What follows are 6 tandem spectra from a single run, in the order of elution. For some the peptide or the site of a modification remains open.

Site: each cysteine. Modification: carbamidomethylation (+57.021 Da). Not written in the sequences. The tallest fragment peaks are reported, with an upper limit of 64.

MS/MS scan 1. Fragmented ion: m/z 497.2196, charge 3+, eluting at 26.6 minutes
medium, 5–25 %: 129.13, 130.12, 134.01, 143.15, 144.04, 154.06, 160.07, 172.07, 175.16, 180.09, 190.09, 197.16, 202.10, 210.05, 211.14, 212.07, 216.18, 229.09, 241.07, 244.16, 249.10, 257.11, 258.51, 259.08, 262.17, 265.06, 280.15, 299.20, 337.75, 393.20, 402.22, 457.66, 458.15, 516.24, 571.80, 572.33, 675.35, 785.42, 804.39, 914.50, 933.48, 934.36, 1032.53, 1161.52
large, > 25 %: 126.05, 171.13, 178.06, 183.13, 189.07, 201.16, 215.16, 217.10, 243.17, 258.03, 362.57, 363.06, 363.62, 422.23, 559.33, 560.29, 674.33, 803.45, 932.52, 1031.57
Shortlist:
1. QEWADGEPTEAEK, 0.35
2. other, 0.65
Neutral mass: 1488.637 Da
Matched peaks:
y6	674.33
y6^2+	337.75
y7	803.45
y7^2+	402.22
b2	258.03
b8^2+	457.66
b10^2+	572.33
y1-18	129.13
y4-18	458.15
y7-18	785.42
b2-17	241.07
y6 iso1	675.35
y7 iso1	804.39

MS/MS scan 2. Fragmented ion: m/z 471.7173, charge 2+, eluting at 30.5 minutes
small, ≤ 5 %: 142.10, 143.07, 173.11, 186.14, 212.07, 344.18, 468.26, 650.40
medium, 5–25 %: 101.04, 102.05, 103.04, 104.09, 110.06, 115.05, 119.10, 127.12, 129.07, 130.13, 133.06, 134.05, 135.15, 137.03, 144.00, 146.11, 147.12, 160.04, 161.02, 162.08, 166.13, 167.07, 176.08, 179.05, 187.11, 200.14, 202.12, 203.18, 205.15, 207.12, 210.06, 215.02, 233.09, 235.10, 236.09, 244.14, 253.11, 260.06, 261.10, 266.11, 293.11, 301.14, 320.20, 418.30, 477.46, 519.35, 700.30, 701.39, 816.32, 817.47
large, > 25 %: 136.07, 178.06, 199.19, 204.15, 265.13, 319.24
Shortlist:
1. YEMTVN(deam)GK, 0.99
Neutral mass: 941.420 Da
Matched peaks:
y1	147.12
y2	204.15
y3	319.24
y4	418.30
y5	519.35
y6	650.40
b2	293.11
y1-18	129.07
y2-18	186.14
y2-17	187.11
y3-18	301.14
a2	265.13
M immonium	104.09

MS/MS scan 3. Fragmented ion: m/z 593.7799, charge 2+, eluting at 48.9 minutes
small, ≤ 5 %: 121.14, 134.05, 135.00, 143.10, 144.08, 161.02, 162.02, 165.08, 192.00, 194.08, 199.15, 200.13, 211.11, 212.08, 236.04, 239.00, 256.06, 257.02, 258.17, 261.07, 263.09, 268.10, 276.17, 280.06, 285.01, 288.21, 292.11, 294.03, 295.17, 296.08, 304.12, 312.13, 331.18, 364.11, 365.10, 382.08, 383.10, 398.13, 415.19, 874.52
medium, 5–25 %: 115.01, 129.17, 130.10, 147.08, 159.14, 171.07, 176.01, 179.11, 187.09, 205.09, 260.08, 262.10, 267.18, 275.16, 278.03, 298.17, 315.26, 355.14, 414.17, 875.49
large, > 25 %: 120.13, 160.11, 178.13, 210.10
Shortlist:
1. FFQSDTWKQ, 0.55
2. other, 0.45
Neutral mass: 1185.545 Da
Matched peaks:
y1	147.08
y2	275.16
b2	295.17
y1-18	129.17
y2-17	258.17
y7-17	875.49
a2	267.18
W immonium	159.14

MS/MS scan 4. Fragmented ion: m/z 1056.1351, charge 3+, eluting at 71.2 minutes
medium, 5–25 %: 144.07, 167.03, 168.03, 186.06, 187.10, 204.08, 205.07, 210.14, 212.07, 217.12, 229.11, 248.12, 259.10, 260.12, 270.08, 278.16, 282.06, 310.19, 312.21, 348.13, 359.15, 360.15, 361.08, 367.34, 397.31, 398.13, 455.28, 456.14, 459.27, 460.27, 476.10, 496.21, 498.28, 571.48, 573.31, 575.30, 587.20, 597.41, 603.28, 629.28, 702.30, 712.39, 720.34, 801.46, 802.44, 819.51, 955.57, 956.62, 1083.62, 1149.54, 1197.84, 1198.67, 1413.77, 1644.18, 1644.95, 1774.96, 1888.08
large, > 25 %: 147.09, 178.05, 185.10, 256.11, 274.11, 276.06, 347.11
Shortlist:
1. DCALDEDTCVVIMTETNN(deam)KGSVDVTSYK picked at isotope +1, 0.55
2. DCALDEDTCVVIMTETN(deam)NKGSVDVTSYK picked at isotope +1, 0.30
Neutral mass: 3165.383 Da (M+1 peak)
Matched peaks (best match):
y1	147.09
y2	310.19
y3	397.31
y4	498.28
y5	597.41
y6	712.39
y9	955.57
y10	1083.62
y11	1198.67
y13	1413.77
y16	1774.96
y17	1888.08
b2	276.06
b3	347.11
b4	460.27
b5	575.30
a2	248.12
y9 iso1	956.62

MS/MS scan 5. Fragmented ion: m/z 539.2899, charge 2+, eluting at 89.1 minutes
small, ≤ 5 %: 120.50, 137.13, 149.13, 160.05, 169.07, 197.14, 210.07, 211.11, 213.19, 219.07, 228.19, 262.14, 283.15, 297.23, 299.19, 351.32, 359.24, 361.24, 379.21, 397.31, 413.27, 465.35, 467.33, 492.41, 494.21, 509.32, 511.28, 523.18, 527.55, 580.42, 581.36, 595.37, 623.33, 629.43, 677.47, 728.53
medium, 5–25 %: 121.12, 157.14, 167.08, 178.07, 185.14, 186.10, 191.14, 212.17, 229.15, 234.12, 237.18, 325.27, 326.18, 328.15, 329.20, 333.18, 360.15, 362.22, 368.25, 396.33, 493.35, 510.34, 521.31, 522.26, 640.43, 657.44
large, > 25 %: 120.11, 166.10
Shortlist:
1. IAPNLANFAF, 0.99
Neutral mass: 1076.565 Da
Matched peaks:
y1	166.10
y2	237.18
b2	185.14
b4	396.33
b5	509.32
b6	580.42
b4-17	379.21
b5-17	492.41
b7-17	677.47
a2	157.14
a4	368.25
F immonium	120.11
b4 iso1	397.31

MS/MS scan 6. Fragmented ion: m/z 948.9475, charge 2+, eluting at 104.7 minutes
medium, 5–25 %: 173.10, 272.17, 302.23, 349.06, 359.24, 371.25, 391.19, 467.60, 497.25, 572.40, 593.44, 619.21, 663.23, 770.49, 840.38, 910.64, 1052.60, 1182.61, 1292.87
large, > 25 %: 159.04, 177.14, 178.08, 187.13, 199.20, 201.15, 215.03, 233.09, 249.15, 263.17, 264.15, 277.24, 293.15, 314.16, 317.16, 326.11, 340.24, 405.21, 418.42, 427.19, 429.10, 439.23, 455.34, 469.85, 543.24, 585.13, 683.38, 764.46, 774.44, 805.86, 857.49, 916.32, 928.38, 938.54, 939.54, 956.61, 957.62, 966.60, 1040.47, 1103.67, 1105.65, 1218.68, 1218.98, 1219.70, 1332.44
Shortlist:
1. IPESGGDNSVFDIFELTG, 0.45
2. LPESGGDNSVFDIFELTG, 0.45
Mass alone cannot separate the I and L versions.
Neutral mass: 1895.880 Da
Matched peaks (best match):
y2	177.14
y9	1040.47
b3	340.24
b4	427.19
b8	770.49
b9	857.49
b10	956.61
b11	1103.67
b12	1218.68
y3-18	272.17
b9-17	840.38
b10-18	938.54
b10-18 iso1	939.54
b10 iso1	957.62

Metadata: Proteins were subjected to digestion with trypsin. Frag. method: HCD. The fragment scans are low resolution (about ±0.5 m/z).